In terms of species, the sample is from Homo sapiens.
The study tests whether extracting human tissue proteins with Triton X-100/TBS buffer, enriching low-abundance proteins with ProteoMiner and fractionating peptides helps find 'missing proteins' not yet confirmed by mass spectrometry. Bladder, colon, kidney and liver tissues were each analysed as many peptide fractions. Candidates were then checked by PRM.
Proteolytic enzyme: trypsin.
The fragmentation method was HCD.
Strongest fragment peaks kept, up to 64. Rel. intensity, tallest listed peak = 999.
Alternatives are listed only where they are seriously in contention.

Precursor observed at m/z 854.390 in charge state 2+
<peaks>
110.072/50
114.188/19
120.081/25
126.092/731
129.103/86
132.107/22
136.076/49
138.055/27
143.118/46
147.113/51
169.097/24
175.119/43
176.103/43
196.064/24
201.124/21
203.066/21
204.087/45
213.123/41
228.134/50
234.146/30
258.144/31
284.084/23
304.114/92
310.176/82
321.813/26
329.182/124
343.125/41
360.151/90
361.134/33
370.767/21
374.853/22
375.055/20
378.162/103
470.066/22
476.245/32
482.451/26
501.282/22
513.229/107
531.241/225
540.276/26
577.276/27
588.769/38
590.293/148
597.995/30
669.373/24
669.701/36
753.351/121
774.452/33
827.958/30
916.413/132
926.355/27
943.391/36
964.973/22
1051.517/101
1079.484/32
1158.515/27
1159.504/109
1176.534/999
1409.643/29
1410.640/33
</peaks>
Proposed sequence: SDTGK[Carbamyl]PYYYNNQSK (very likely)
Formula: C74H106N20O27
Theoretical neutral mass: 1706.7536 Da
Source protein: Pre-mRNA-processing factor 40 homolog B (PRPF40B, Q6NWY9)
Residues: 144-157
Species: Homo sapiens
Measured neutral mass: 1706.765 Da
Peak annotations: 129.10 = y1-H2O, 136.08 = imm Y, 147.11 = y1, 203.07 = b2, 234.15 = y2, 304.11 = b3, 343.13 = b4-H2O, 361.13 = b4, 476.25 = y4, 531.24 = y8-H2O++, 588.77 = y9++, 590.29 = y5, 753.35 = y6, 916.41 = y7, 1079.48 = y8, 1158.52 = y9-H2O, 1159.50 = y9-NH3, 1176.53 = y9